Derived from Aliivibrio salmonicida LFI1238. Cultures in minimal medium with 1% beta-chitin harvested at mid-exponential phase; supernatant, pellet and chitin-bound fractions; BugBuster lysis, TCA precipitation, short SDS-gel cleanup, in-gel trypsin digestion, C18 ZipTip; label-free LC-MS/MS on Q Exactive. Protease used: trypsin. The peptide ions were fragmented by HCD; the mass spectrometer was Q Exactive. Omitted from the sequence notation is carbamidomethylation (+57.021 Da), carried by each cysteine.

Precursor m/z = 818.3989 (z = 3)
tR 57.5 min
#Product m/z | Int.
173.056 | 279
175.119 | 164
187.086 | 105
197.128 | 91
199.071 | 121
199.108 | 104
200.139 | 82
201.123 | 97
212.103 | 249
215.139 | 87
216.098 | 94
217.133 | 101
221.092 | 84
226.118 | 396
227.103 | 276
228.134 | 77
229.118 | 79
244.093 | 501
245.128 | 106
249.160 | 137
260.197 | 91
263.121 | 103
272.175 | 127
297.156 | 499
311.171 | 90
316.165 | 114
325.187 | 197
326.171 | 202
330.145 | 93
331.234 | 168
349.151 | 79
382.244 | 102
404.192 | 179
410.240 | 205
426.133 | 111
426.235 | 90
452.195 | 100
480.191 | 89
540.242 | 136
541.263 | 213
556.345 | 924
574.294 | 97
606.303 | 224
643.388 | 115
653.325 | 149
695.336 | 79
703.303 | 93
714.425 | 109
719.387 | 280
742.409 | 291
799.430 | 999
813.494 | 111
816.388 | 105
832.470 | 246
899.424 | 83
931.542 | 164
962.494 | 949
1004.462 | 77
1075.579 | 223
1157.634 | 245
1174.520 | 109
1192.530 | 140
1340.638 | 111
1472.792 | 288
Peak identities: y2 +IK = 260.197, y3 +A = 331.234, y5 +PQ = 556.345, y7 +GE = 742.409, y8 +G = 799.430, y9 +Y = 962.494, y10 +L = 1075.579, b5 = 480.191, b12 = 1192.530, b12-H2O = 1174.520, a5 = 452.195, int(GGE) = 244.093, int(PQA) = 297.156, int(PNL) = 325.187, int(PQAI) = 410.240, int(PNLT) = 426.235, int(PNLTD) = 541.263
Possible identities:
1) GMSGFPNLTDTAWLYGGEPQAIK: probable, 90%
Theoretical neutral mass: 2452.1733 Da | Error: +0.6 ppm | Share of listed intensity explained: 47% | Bonds covered: 9 of 22 | Source protein: Cbb3-type cytochrome c oxidase subunit (VSAL_I1566, B6ELT3) | Protein positions: 178-200 | Taxon: Aliivibrio salmonicida | Measured neutral mass: 2452.175 Da | Residues whose order the peaks leave open: G1-F5, P6-A12, G17-E18, P19-Q20, I22-K23